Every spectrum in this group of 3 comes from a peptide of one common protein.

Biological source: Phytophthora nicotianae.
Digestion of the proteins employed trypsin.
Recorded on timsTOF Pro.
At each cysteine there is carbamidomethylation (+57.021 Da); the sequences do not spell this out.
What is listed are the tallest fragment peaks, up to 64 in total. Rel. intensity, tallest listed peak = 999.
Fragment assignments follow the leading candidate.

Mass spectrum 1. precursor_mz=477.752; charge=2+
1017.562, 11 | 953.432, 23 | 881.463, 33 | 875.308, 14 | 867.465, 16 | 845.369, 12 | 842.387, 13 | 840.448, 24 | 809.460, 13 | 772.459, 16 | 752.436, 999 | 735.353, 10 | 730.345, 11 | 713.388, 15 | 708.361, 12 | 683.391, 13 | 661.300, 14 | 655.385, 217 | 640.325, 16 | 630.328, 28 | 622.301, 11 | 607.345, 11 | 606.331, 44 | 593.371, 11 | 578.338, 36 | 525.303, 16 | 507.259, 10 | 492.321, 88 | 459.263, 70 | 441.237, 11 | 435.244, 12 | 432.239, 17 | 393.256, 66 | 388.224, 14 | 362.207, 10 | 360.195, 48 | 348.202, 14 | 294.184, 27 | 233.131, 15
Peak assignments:
294.184,y2
393.256,y3
492.321,y4
655.385,y5
752.436,y6
867.465,y7
360.195,PYV internal
362.207,YVV internal
459.263,PYVV internal
606.331,PYVVF internal
Matches:
  SDPYVVFK 0.99

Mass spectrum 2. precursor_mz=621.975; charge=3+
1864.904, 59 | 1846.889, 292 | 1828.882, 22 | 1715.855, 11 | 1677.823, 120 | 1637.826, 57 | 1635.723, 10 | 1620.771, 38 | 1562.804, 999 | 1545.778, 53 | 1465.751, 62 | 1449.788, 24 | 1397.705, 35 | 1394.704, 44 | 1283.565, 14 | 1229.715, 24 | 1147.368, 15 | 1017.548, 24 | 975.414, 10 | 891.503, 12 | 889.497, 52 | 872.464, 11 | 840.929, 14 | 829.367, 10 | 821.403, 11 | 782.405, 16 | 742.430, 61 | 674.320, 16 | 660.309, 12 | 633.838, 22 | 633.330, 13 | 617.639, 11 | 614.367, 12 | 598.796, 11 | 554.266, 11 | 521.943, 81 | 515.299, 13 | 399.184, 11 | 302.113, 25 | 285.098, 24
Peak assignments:
515.299,y4
614.367,y5
742.430,y6
889.497,y7
1017.548,y8
633.330,y10 2+
1394.704,y11
1465.751,y12
1562.804,y13
1677.823,y14
302.113,b2
975.414,b8
1620.771,b13
872.464,y7-NH3
1545.778,y13-NH3
829.367,b7-H2O
674.320,PAETFQ internal
Matches:
  WDPAETFQFQVDRPK 0.99

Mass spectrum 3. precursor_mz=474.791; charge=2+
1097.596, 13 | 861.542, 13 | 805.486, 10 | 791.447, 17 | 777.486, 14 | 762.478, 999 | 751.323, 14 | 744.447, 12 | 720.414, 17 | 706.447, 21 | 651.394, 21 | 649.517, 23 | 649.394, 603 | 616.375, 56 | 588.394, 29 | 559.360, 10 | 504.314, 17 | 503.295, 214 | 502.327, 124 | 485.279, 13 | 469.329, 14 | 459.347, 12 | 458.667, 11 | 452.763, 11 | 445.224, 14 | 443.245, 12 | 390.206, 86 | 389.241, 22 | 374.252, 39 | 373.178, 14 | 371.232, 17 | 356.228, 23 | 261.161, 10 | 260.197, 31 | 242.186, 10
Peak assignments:
260.197,y2
389.241,y3
502.327,y4
649.394,y5
762.478,y6
861.542,y7
242.186,y2-H2O
371.232,y3-H2O
261.161,LF internal
390.206,FLE internal
Matches:
  SVLFLEIK 0.99

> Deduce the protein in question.
Calmodulin protein (AM587_10016039, W2M7B4).

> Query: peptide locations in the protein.
SDPYVVFK (31-38), WDPAETFQFQVDRPK (57-71), SVLFLEIK (127-134).

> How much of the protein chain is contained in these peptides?
31/250 residues (12%).